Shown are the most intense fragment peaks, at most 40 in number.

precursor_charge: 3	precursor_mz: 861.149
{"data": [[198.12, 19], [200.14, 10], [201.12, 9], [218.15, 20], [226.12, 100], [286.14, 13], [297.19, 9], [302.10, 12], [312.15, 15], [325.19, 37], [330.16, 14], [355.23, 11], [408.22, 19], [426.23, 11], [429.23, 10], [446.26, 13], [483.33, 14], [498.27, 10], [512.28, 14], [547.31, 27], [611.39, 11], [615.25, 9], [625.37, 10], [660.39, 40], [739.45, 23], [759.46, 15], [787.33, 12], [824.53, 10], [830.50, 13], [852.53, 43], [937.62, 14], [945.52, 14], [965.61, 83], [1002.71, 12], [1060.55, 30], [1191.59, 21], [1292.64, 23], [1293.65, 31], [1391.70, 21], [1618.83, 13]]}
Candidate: KIVAAQQLLPQVTMDDAVLTDIAK (prob. 0.99)
Modified residues: none | Molecular formula: C114H197N29O36S | Share of listed intensity explained: 88% | Bonds covered: 16 of 23 | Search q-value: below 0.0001 | Source protein: Magnesium-chelatase 38 kDa subunit (bchI, Q93SW1) | Position in protein: 291-314 | Protein's organism: Chlorobaculum tepidum | Order not fixed by the main ion series: K1-A5, P10-Q11, D21-I22, A23-K24
Peak identities: {"226.12": "int PQ", "965.61": "b9", "852.53": "b8", "660.39": "y6", "325.19": "int PQV", "1293.65": "y12 isotope", "1060.55": "y10", "547.31": "y5", "1292.64": "y12", "739.45": "b7", "1391.70": "y13", "1191.59": "y11", "218.15": "y2", "198.12": "int PQ-CO", "312.15": "int LTD-H2O", "759.46": "y7", "330.16": "int LTD", "945.52": "y9", "483.33": "b5", "937.62": "a9", "830.50": "y8", "446.26": "y4", "286.14": "int DAV", "302.10": "int DDA", "355.23": "int QLL", "426.23": "int PQVT", "611.39": "b6", "200.14": "y2-H2O", "824.53": "a8", "429.23": "y4-NH3", "297.19": "b6-H2O 2+", "201.12": "y2-NH3"}

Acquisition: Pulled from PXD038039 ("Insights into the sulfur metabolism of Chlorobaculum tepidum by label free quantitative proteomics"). In terms of species, the sample is from Chlorobaculum tepidum TLS. Sample details: material: whole cell lysate; time: 20 hours post incubation. Proteolysis was carried out with trypsin. Fragmentation = HCD.